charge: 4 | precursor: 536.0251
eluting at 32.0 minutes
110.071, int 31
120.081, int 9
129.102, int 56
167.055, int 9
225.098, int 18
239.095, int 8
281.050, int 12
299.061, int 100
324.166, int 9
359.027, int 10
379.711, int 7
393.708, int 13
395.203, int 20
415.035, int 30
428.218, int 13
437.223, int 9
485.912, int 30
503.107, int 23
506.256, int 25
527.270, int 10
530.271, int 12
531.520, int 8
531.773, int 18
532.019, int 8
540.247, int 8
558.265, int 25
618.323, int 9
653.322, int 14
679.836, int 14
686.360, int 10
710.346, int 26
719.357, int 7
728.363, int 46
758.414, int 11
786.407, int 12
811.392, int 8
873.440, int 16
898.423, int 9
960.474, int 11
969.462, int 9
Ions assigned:
506.256  y5
653.322  y6
710.346  y7
811.392  y8
898.423  y9
969.462  y10
679.836  y14++
728.363  y15++
485.912  y15+++
225.098  b2
324.166  b3
395.203  b4
558.265  b5
686.360  b6
129.102  y1-H2O
719.357  y15-H2O++
530.271  a5
531.520  prec-H2O++++
110.071  H immonium
120.081  F immonium
531.773  prec-H2O++++ M+1
532.019  prec-H2O++++ M+2
Candidates, best first: {"HSVAYKPGGFKASTGFGSNTK": "99%"}
Modifications: none
Formula: C96H145N27O29
From protein: Claudin-18 (CLDN18, P56856)
Residues: 216-236
Measured neutral mass: 2140.071 Da

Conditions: The biological material was derived from Homo sapiens. Ions fragmented via HCD.